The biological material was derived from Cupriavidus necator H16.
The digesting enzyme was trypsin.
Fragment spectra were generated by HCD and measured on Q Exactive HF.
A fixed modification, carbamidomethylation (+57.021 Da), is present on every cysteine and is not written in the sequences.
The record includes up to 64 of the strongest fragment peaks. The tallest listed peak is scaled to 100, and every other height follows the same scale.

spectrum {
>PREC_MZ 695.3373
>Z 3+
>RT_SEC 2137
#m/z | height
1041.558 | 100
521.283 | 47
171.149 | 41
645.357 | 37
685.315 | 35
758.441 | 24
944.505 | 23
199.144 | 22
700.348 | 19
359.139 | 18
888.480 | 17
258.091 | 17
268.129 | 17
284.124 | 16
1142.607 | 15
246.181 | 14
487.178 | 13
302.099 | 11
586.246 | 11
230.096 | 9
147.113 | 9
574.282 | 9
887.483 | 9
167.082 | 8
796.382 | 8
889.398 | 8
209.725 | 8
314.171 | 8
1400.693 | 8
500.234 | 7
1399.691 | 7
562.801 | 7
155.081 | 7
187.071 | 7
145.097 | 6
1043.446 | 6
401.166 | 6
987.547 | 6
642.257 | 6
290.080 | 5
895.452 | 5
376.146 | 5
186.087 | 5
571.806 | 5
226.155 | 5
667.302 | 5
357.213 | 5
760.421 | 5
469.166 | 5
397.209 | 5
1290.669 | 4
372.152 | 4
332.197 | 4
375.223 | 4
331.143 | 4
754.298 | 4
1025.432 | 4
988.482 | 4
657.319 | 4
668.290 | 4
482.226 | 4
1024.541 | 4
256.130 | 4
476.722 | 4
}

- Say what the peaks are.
  147.113 is y1; 155.081 is int PG; 171.149 is a2; 186.087 is int GQ; 187.071 is int GE; 199.144 is b2; 230.096 is int PC-CO; 246.181 is y2; 256.130 is int TPG; 258.091 is int PC; 284.124 is int PGE; 302.099 is int DGE; 314.171 is b3; 357.213 is y3-H2O; 359.139 is int PCT; 372.152 is int GEGQ; 375.223 is y3; 397.209 is int PGEI; 401.166 is int VDGE; 482.226 is b5-H2O; 500.234 is b5; 521.283 is y10++; 562.801 is y11-H2O++; 571.806 is y11++; 642.257 is int PCTPGE; 645.357 is y6; 657.319 is a7; 667.302 is b7-H2O; 668.290 is b7-NH3; 685.315 is b7; 700.348 is y13++; 758.441 is y7; 887.483 is y8; 944.505 is y9; 1024.541 is y10-NH3; 1025.432 is b10-H2O; 1041.558 is y10; 1043.446 is b10; 1142.607 is y11; 1399.691 is y13; 1400.693 is y13 M+1

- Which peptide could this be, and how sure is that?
  VVDGEGQPCTPGEIGNVEVK
Reliability: confident

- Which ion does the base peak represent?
  m/z 1041.558 is identified as y10, representing the last 10 residues (PGEIGNVEVK), charge 1+.

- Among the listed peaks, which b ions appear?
  b2, b3, b5, b7 and b10.

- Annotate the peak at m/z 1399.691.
  The signal at m/z 1399.691 is annotated y13: the last 13 residues (PCTPGEIGNVEVK), charge 1+.